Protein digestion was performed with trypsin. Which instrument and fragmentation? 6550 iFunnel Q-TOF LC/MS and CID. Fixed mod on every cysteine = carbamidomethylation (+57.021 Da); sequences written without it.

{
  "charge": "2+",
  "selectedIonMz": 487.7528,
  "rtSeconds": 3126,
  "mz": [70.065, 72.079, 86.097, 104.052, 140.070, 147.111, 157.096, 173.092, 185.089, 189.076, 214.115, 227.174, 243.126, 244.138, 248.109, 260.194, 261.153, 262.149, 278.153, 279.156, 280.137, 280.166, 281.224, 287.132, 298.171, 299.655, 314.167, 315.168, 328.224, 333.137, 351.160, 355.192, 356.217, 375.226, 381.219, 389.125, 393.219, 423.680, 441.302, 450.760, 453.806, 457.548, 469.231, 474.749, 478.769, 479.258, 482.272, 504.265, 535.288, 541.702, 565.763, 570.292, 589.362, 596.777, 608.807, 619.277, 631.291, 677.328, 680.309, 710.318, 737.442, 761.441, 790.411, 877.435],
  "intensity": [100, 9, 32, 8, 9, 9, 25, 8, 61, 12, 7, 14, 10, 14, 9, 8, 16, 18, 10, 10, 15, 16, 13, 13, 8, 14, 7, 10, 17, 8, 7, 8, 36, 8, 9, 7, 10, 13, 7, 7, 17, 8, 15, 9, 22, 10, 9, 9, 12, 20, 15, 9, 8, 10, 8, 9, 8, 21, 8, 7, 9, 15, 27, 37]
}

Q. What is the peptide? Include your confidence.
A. PSIGNEVMK (prob. 99%)

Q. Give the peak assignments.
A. 70.065 imm. P, 185.089 b2, 877.435 y8, 86.097 imm. L/I, 790.411 y7, 157.096 a2, 677.328 y6, 280.166 b3-H2O, 469.231 b5, 278.153 y2, 147.111 y1, 72.079 imm. V, 680.309 b7-NH3, 298.171 b3, 104.052 imm. M, 355.192 b4

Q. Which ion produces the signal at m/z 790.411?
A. The identity of the m/z 790.411 peak is y7: the last 7 residues (IGNEVMK), charge 1+.

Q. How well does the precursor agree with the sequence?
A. Theoretical m/z 487.7524; mass error +0.8 ppm.

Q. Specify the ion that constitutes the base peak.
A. m/z 70.065 is due to imm. P, that is, the immonium ion of proline.

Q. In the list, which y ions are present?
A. y1, y2, y6, y7 and y8.